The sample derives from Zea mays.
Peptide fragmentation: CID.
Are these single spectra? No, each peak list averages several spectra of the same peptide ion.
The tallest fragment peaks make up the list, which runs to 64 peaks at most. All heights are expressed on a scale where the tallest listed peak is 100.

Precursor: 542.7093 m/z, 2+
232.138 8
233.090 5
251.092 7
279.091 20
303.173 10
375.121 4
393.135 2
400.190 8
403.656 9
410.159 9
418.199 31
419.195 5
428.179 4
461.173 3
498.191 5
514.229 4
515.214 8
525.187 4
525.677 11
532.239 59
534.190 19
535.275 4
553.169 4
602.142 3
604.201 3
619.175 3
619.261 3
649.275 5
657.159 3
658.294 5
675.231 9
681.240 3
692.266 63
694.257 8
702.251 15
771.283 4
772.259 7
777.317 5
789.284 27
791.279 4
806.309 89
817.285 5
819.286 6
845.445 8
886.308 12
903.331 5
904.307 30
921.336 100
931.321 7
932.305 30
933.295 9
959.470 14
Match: YDNC[+57.0215]NDAGR, 0.99
Modifications: carbamidomethylation on C4; Explained intensity: 70%
Matched peaks:
- y2, 232.138
- b2, 279.091
- y3, 303.173
- b3-H2O, 375.121
- b3, 393.135
- y4-H2O, 400.190
- y7^2+, 403.656
- y4, 418.199
- y4 13C, 419.195
- y8^2+, 461.173
- y5-H2O, 514.229
- y5-NH3, 515.214
- y5, 532.239
- precursor-NH3^2+, 534.190
- b4, 553.169
- y6, 692.266
- y7-NH3, 789.284
- y7, 806.309
- y8-H2O, 903.331
- y8-NH3, 904.307
- y8, 921.336